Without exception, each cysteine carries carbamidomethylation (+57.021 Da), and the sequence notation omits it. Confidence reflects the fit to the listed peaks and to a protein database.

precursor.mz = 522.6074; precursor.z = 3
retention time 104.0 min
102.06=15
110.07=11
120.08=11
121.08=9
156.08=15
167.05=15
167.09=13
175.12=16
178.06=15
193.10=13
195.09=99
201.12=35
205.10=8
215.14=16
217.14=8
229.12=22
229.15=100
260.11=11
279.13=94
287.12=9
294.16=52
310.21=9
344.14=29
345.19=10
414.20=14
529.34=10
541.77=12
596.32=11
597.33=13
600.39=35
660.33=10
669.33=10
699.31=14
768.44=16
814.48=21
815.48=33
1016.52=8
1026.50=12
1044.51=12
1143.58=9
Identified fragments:
y2 +PL 229.15
y7 768.44
b2 +GH 195.09
b3 +V 294.16
b6 +FEE 699.31
b9++ +VQR 541.77
b12++ +PGT 669.33
b12-H2O++ 660.33
a2 167.09
imm. E 102.06
imm. H 110.07
imm. F 120.08
Potential peptides:
1) GHVFEEVQRPGTPL	90%
Backbone bonds with an ion: 6 of 13 | Measured neutral mass: 1564.800 Da | Termini: one end was not made by the enzyme | Residues whose order the peaks leave open: G1-H2, F4-E6, Q8-R9, P10-T12, P13-L14

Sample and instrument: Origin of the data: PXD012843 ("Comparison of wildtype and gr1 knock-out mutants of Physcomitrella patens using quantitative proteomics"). Species of origin: Physcomitrium patens. Experimental condition: material: protonema; treatment: low light; mixed genotypes: wild type background (plastid roGFP2 sensor line) and gr1 knockout. Protease used: trypsin. For these measurements the instrument was Q Exactive and fragmentation was done by HCD.